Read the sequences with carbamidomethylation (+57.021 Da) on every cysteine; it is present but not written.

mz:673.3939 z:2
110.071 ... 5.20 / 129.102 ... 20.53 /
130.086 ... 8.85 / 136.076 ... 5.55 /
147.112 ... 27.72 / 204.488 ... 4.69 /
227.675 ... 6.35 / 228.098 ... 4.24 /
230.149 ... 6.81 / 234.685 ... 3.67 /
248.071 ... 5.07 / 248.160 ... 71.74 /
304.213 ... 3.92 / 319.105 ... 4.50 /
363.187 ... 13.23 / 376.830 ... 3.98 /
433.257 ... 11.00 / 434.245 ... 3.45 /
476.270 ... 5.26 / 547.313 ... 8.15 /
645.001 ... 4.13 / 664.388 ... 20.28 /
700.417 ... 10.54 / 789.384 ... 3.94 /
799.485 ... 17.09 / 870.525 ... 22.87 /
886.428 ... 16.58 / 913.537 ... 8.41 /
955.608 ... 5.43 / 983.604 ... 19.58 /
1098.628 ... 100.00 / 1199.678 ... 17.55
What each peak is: y1 +K at 147.112, y2 +T at 248.160, y3 +D at 363.187, y4 +L at 476.270, y5 +A at 547.313, y9 at 913.537, b3 +LYR at 433.257, b6 +PVA at 700.417, b7 +V at 799.485, b8 +A at 870.525, b9 +L at 983.604, b10 +D at 1098.628, b11 +T at 1199.678, y1-H2O at 129.102, y1-NH3 at 130.086, y2-H2O at 230.149, a9 at 955.608, precursor-H2O 2+ at 664.388, imm Y at 136.076
Candidate peptides:
1. LYRPVAVALDTK	99%
Formula: C62H104N16O17
Theoretical neutral mass: 1344.7765 Da
Precursor error: -2.4 ppm
Explained intensity: 85%
Bonds covered: 7 of 11
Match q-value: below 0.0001
Source protein: Pyruvate kinase PKM (PKM, P14618)
Peptide ends: one end was not made by the enzyme

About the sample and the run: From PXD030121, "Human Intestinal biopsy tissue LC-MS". The sample originates from Homo sapiens. Sample details: material: colon biopsy tissue; clinical group: severe ulcerative colitis; treatment: none (no infliximab history). Peptides were generated by digestion with trypsin. Fragmentation: HCD; instrument: Orbitrap Exploris 480.